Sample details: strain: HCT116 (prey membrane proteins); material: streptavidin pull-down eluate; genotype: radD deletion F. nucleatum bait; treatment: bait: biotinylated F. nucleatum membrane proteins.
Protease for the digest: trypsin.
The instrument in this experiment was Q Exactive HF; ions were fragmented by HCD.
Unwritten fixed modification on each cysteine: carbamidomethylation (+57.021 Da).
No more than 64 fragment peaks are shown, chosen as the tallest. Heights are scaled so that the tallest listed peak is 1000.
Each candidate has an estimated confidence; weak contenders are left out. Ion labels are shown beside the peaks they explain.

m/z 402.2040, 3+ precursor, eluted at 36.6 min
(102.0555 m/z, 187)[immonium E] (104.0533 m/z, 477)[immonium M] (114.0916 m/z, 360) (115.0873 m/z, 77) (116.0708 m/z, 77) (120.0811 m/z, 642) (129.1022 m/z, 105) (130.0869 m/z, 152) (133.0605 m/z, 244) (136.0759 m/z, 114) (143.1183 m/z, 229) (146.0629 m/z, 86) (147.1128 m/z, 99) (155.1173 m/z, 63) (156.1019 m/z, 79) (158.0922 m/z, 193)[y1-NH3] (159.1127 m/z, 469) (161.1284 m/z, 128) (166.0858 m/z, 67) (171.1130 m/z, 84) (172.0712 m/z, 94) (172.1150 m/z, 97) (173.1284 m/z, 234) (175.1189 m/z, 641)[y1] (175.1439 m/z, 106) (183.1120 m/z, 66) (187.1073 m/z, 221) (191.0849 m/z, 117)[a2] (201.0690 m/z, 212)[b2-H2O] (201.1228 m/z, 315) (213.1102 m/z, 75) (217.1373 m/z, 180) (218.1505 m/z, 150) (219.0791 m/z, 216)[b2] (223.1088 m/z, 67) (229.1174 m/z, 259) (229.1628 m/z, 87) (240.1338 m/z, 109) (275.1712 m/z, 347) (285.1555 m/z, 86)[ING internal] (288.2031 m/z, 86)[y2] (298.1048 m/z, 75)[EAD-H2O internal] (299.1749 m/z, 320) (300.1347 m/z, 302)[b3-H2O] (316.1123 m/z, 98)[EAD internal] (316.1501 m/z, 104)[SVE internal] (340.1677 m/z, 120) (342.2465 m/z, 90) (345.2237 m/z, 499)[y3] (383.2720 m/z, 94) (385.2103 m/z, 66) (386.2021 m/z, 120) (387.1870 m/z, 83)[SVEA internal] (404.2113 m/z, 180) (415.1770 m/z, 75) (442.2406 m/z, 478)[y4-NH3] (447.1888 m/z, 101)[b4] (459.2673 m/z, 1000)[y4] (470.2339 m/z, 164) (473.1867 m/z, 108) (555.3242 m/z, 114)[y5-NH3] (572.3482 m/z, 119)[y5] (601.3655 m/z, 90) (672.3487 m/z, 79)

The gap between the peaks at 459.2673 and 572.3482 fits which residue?
gap=113.0809; residue=leucine or isoleucine (L/I); residue mass=113.0841

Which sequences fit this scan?
MSVEADINGLR (confidence 99%)

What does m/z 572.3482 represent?
m/z 572.3482 is y5: the last 5 residues (INGLR), charge 1+.

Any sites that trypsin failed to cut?
The peptide contains none.

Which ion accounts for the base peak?
The m/z 459.2673 peak is y4, meaning the last 4 residues (NGLR), charge 1+.